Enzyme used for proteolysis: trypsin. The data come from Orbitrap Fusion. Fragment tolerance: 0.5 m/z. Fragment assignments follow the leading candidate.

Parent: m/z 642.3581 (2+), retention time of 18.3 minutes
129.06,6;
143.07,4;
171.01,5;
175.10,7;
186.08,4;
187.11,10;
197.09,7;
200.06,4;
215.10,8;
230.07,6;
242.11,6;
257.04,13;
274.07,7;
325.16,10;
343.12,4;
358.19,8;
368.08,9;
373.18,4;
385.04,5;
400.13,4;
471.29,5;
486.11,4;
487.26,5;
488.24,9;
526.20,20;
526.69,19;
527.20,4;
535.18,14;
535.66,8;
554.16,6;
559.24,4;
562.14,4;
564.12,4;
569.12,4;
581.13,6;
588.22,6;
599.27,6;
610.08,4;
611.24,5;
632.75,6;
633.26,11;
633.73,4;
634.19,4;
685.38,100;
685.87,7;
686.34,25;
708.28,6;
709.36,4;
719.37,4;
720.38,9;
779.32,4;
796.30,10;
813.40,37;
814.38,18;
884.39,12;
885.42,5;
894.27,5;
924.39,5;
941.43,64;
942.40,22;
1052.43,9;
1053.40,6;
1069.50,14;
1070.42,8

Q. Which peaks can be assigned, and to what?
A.
  175.10 y1
  187.11 a2
  197.09 b2-H2O
  215.10 b2
  257.04 y2-NH3
  274.07 y2
  325.16 b3-H2O
  343.12 b3
  373.18 y3
  400.13 b4
  487.26 y4
  526.20 y10-H2O^2
  535.18 y10^2
  588.22 y5
  599.27 b6
  633.26 precursor-H2O^2
  685.38 y6
  779.32 b8-H2O
  796.30 y7-NH3
  813.40 y7
  814.38 y7+i
  884.39 y8
  885.42 y8+i
  924.39 y9-NH3
  941.43 y9
  942.40 y9+i
  1052.43 y10-NH3
  1053.40 y10-NH3+i
  1069.50 y10
  1070.42 y10+i

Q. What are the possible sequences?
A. LTQGAQPTNVVR (confident, 99%)